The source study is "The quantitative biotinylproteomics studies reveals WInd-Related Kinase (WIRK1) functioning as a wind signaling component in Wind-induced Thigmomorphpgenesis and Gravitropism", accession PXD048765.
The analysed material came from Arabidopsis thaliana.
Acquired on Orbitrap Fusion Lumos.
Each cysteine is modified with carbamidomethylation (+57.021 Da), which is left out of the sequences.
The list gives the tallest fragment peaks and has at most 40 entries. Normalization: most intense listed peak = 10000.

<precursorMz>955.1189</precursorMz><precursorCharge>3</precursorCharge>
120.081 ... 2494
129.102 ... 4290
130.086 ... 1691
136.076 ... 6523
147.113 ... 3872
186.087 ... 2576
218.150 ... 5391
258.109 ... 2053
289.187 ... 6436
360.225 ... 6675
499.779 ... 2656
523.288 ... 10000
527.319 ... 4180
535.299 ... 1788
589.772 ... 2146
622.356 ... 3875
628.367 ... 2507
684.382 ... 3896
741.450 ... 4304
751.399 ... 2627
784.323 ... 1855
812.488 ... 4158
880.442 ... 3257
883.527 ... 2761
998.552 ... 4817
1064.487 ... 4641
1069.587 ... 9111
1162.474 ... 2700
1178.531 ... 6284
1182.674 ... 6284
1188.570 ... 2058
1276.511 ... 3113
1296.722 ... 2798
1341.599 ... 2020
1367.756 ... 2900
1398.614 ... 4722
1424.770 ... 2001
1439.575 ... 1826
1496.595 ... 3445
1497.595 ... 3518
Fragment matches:
- 147.11: y1+ +K
- 218.15: y2+ +A
- 289.19: y3+ +A
- 360.23: y4+ +A
- 523.29: y5+ +Y
- 622.36: y6+ +V
- 751.40: y7+ +E
- 880.44: y8+ +E
- 1162.47: y10+ +S[Phospho]D
- 1276.51: y11+ +N
- 1439.58: y12+ +Y
- 1496.60: y13+ +G
- 784.32: y14++ +A
- 527.32: b5+
- 628.37: b6+ +T
- 741.45: b7+ +L
- 812.49: b8+ +A
- 883.53: b9+ +A
- 998.55: b10+ +D
- 499.78: b10++
- 1069.59: b11+ +A
- 535.30: b11++
- 1182.67: b12+ +L
- 1296.72: b13+ +N
- 1367.76: b14+ +A
- 684.38: b14++
- 1424.77: b15+ +G
- 129.10: y1-H2O+
- 130.09: y1-NH3+
- 1064.49: y10-H3PO4+
- 1178.53: y11-H3PO4+
- 589.77: y11-H3PO4++
- 1341.60: y12-H3PO4+
- 1398.61: y13-H3PO4+
- 186.09: NA internal
- 258.11: AAD internal
- 136.08: imm(Y)
- 1497.60: y13+ iso1
Candidates:
1. KDLGLTLAADALNAGYNS[Phospho]DEEVYAAAK | 99%
Modifications: phosphorylation on S18
Theoretical neutral mass: 2862.3324 Da
Bond coverage: 21 of 26
Protein's organism: Arabidopsis thaliana
Observed mass: 2862.335 Da